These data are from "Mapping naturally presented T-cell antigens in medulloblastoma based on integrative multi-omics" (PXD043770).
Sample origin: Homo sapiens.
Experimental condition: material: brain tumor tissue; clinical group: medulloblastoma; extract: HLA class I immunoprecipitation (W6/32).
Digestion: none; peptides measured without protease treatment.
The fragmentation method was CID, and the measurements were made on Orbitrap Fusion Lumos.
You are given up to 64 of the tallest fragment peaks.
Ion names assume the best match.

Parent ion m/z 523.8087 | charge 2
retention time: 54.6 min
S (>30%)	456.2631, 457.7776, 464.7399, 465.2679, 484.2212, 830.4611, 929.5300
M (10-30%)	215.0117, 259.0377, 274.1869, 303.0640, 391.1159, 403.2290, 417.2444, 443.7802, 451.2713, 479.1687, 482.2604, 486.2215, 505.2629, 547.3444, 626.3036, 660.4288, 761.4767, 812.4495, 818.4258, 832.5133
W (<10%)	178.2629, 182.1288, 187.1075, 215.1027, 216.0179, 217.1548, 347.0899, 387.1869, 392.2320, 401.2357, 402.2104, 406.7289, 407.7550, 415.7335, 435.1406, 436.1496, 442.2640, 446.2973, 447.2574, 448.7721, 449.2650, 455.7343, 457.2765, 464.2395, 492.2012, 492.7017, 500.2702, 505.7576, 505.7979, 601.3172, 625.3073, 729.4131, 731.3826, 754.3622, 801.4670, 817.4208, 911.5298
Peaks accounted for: 217.1548 is y_2; 446.2973 is y_4; 547.3444 is y_5; 660.4288 is y_6; 761.4767 is y_7; 832.5133 is y_8; 215.1027 is b_2; 387.1869 is b_4; 500.2702 is b_5; 601.3172 is b_6; 729.4131 is b_7; 830.4611 is b_8; 415.7335 is b_8(2+); 929.5300 is b_9; 465.2679 is b_9(2+); 407.7550 is y_8-H2O(2+); 457.7776 is y_9-NH3(2+); 482.2604 is b_5-H2O; 812.4495 is b_8-H2O; 406.7289 is b_8-H2O(2+); 456.2631 is b_9-H2O(2+); 187.1075 is a_2
Best match: DVATITKTVV
Estimated probability: 0.99
Elemental formula: C46H83N11O16
Monoisotopic mass: 1045.6019 Da
Precursor mass error: +0.9 ppm
Source protein: Nuclear pore complex protein Nup107 (NUP107, P57740)